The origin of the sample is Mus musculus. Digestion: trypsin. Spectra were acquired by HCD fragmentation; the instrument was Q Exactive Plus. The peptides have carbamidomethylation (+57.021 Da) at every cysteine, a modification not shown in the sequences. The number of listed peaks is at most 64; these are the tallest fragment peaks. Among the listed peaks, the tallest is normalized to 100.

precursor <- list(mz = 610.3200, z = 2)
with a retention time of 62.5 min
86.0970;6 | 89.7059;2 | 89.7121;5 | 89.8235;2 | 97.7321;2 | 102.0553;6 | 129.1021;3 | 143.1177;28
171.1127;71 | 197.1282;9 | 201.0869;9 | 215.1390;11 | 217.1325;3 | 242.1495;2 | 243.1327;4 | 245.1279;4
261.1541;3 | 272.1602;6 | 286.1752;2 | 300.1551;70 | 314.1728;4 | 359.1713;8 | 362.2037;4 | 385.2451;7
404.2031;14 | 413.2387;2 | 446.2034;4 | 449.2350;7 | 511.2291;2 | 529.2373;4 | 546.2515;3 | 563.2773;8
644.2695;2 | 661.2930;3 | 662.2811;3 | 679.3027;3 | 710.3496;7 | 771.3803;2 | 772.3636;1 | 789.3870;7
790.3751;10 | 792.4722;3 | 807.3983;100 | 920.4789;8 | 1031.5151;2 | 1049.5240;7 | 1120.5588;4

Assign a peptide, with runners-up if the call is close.
1) VAEIPFNSTNK (confidence 0.99)

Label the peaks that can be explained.
261.1541 (y2), 362.2037 (y3), 449.2350 (y4), 563.2773 (y5), 710.3496 (y6), 807.3983 (y7), 404.2031 (y7²⁺), 920.4789 (y8), 1049.5240 (y9), 1120.5588 (y10), 171.1127 (b2), 300.1551 (b3), 413.2387 (b4), 129.1021 (y1-H2O), 546.2515 (y5-NH3), 789.3870 (y7-H2O), 790.3751 (y7-NH3), 1031.5151 (y9-H2O), 143.1177 (a2), 272.1602 (a3), 385.2451 (a4), 201.0869 (int(AE)), 215.1390 (int(EI-CO)), 217.1325 (int(PF-CO)), 243.1327 (int(EI)), 245.1279 (int(PF)), 314.1728 (int(AEI)), 359.1713 (int(PFN)), 446.2034 (int(PFNS)), 661.2930 (int(PFNSTN)), 86.0970 (Imm-L/I), 102.0553 (Imm-E)

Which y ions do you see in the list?
y2, y3, y4, y5, y6, y7, y8, y9 and y10.

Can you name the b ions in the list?
b2, b3 and b4.

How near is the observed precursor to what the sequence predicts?
Error in ppm: +0.8 (calculated m/z 610.3195).